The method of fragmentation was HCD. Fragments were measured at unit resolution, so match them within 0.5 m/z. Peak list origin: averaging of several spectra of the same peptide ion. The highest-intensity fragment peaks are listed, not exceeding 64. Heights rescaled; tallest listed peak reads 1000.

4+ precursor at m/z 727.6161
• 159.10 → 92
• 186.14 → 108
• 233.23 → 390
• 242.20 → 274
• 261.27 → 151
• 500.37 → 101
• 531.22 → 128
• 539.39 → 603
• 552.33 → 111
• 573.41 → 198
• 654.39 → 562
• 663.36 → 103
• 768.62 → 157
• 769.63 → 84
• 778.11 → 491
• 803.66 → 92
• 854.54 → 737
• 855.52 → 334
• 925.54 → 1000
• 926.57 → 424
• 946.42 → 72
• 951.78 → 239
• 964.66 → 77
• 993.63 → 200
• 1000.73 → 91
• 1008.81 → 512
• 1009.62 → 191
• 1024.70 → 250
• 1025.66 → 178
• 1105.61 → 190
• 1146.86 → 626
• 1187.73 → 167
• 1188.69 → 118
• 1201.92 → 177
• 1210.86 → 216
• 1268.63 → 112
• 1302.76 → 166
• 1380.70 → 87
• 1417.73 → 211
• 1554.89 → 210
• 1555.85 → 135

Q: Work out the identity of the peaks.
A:
mz,ion
539.39,y4
573.41,y14 3+
654.39,y5
778.11,y13 2+
803.66,b13 2+
854.54,y7
855.52,y7 13C
925.54,y8
926.57,y8 13C
951.78,y16 2+
1008.81,y17 2+
1024.70,y9
1025.66,y9 13C
1146.86,y19 2+
1187.73,y10
1188.69,y10 13C
1210.86,y20 2+
1302.76,y11
1417.73,y12
1554.89,y13
1555.85,y13 13C

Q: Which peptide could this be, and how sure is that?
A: VQFLQYLNALYHDDYVASLDNLHR
Posterior probability: 99%